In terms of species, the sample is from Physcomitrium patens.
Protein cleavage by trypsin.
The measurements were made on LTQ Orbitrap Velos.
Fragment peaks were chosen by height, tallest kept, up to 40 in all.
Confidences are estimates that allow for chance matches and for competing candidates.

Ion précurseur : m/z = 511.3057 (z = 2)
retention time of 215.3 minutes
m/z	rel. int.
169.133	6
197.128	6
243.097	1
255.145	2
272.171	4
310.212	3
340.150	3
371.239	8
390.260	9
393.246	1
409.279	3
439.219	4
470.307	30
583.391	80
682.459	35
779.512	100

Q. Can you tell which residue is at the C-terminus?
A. R, arginine.

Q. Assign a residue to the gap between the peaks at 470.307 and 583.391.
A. Gap of 113.084 observed, consistent with residue mass 113.084 for leucine or isoleucine (L/I).

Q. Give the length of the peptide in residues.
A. Length: 9 residues.

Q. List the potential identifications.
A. [+42.0106]-AEPVIVVPR (confidence 0.99)

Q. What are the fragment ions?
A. 272.171 (y2), 371.239 (y3), 470.307 (y4), 583.391 (y5), 682.459 (y6), 779.512 (y7), 390.260 (y7++), 243.097 (b2), 340.150 (b3), 439.219 (b4), 255.145 (y2-NH3), 169.133 (int. PV-CO), 197.128 (int. PV), 310.212 (int. PVI), 409.279 (int. PVIV)